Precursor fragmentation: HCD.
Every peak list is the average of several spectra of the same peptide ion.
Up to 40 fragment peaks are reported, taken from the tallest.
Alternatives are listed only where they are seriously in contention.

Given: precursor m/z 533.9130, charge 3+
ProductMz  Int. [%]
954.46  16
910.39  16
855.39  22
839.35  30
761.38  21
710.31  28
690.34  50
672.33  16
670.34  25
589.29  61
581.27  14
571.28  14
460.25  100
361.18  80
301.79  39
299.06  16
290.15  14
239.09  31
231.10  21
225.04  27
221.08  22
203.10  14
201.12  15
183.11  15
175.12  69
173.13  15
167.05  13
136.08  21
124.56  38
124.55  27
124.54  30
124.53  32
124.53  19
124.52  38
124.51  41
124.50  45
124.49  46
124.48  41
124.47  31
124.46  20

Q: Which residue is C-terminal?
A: R, arginine.

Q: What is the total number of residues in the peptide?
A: Length: 14 residues.

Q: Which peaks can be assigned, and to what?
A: {"175.12": "y(1)", "290.15": "y(2)", "361.18": "y(3)", "460.25": "y(4)", "589.29": "y(5)", "690.34": "y(6)", "761.38": "y(7)", "201.12": "b(2)", "581.27": "b(5)", "710.31": "b(6)", "839.35": "b(7)", "910.39": "b(8)", "571.28": "y(5)-H2O", "672.33": "y(6)-H2O", "183.11": "b(2)-H2O", "173.13": "a(2)", "203.10": "TE-CO internal", "231.10": "TE internal"}

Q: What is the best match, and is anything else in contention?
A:
1) VTHDQEEATEVADR (high, 99%)

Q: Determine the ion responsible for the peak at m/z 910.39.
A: The peak at m/z 910.39 is the ion b(8), which here means the first 8 residues (VTHDQEEA), charge 1+.

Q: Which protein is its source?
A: Sulfate/thiosulfate import ATP-binding protein CysA (cysA, P16676), residues 193 to 206.

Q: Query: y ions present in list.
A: y1, y2, y3, y4, y5, y6 and y7.

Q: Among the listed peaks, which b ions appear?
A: b2, b5, b6, b7 and b8.